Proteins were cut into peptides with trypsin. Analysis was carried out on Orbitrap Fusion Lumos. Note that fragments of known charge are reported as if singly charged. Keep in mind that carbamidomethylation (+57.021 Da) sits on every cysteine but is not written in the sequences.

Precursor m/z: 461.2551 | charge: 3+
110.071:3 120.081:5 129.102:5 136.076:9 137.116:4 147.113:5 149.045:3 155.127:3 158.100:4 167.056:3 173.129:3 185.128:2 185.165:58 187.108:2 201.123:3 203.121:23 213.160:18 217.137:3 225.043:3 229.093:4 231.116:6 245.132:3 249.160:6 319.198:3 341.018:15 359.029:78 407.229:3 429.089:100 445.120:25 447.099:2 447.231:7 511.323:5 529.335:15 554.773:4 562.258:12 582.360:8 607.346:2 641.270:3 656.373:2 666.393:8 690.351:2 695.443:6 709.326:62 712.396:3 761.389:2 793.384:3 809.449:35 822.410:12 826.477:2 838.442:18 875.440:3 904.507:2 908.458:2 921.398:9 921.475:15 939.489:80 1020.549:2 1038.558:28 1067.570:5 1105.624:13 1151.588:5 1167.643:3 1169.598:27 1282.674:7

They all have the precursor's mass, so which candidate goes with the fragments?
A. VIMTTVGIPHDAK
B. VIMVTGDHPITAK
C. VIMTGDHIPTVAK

Selected: B, VIMVTGDHPITAK. Tally of matched b and y ions: 5 for A, 10 for B and 5 for C.

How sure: 0.99
Peak assignments: {"939.49": "y9", "185.17": "a2", "1038.56": "y10", "1169.60": "y11", "838.44": "y8", "213.16": "b2", "921.48": "y9-H2O", "529.34": "y5", "666.39": "y6", "1282.67": "y12", "511.32": "y5-H2O", "129.10": "y1-H2O", "1151.59": "y11-H2O", "147.11": "y1", "319.20": "y3", "110.07": "imm. H", "201.12": "y2-NH3", "1020.55": "y10-H2O"}